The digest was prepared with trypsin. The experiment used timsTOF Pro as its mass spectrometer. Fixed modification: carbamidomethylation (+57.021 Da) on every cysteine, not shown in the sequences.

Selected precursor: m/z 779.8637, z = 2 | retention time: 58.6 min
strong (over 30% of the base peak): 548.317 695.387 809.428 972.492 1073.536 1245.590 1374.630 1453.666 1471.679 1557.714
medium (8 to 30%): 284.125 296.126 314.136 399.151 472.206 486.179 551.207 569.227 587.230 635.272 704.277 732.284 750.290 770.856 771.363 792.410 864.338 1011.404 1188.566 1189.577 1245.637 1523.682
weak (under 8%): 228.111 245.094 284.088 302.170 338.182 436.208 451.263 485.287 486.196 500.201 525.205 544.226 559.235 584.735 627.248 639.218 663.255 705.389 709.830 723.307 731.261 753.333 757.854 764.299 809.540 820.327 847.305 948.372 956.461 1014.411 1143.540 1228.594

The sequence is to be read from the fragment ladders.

The precursor is at m/z 779.8637, its charge is 2+, and its neutral mass is 1557.713 Da.

Here is the y series, read from the C-terminus and starting from water plus a proton (19.018):
y2 338.182: +319.164 = a gap consistent with R + Y
y3 451.263: +113.081 = L/I
y4 548.317: +97.054 = P
y5 695.387: +147.070 = F
y6 809.428: +114.041 = N
y7 972.492: +163.064 = Y
y8 1073.536: +101.044 = T
y9 1188.566: +115.030 = D
y10 1245.590: +57.024 = G
y11 1374.630: +129.040 = E
y12 1471.679: +97.049 = P
Last y -> MH+ (whole peptide): 87.04 = S

b ions: N-terminus first, starting mass one proton (1.007):
b ion 314.136: +313.129 = a stretch that the mass alone does not identify
b ion 486.179: +172.043 = a gap consistent with D + G
b ion 587.230: +101.051 = T
b ion 750.290: +163.060 = Y
b ion 864.338: +114.048 = N
b ion 1011.404: +147.066 = F

The steps fix SPEGDTYNFPL{319.164}, where a mass stands for residues that they leave open. I and L are not distinguished.

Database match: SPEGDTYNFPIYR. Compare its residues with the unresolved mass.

- YR: calculated 319.164, observed 319.164
Total: 1557.710 Da calculated, 1557.713 Da from the precursor.

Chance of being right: 0.99
Ions assigned: internal-PEG (284.13) | b3-H2O (296.13) | b3 (314.14) | y2 (338.18) | internal-PEGD (399.15) | y3 (451.26) | b5 (486.18) | internal-PEGDT (500.20) | y4 (548.32) | a6 (559.24) | b6-H2O (569.23) | b6 (587.23) | y5 (695.39) | b7-H2O (732.28) | b7 (750.29) | parent-H2O++ (770.86) | parent-H2O++ isotope (771.36) | y6-NH3 (792.41) | y6 (809.43) | b8-NH3 (847.31) | b8 (864.34) | y7 (972.49) | b9 (1011.40) | y8 (1073.54) | y9 (1188.57) | y9 isotope (1189.58) | y10 (1245.59) | y11 (1374.63) | y12-H2O (1453.67) | y12 (1471.68)